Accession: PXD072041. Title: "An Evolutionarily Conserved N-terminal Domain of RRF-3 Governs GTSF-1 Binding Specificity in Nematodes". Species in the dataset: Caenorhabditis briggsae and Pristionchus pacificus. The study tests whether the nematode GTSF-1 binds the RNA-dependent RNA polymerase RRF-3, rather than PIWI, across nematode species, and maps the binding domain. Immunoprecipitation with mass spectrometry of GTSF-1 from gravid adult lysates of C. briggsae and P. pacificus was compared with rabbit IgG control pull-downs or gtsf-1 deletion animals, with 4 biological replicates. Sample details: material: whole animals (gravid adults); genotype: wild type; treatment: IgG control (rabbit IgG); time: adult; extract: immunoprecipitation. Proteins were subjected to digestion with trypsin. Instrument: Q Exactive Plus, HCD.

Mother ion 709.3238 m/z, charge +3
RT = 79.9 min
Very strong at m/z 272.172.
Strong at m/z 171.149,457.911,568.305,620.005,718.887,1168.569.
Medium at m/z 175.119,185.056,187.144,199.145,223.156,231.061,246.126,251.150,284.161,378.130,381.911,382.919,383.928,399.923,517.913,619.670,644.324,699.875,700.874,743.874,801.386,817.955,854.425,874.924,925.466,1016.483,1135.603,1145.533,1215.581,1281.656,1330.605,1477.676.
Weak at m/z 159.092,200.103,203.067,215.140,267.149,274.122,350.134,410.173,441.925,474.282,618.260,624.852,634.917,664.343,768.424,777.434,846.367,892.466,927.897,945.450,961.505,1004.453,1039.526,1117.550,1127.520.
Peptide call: DDFFDAQAVIDHEHVDPR
P(correct): 99%
PTMs: none
Chemical formula: C93H132N26O32
Calculated monoisotopic mass: 2124.9501 Da
Precursor error: -0.2 ppm
Matched intensity: 32%
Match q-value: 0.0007
Protein: Aamy domain-containing protein (WBGene00100383, A0A454Y294)
Species: Pristionchus pacificus
Stretches of unproven order: A6-Q7, A8-V9, D11-D16
Peak identities:
175.119 y1+
203.067 a2+
231.061 b2+
272.172 y2+
350.134 a3+
378.130 b3+
410.173 DFF internal
644.324 y11++
743.874 y13++
801.386 y14++
874.924 y15++
927.897 b16++
1004.453 y8+
1117.550 y9+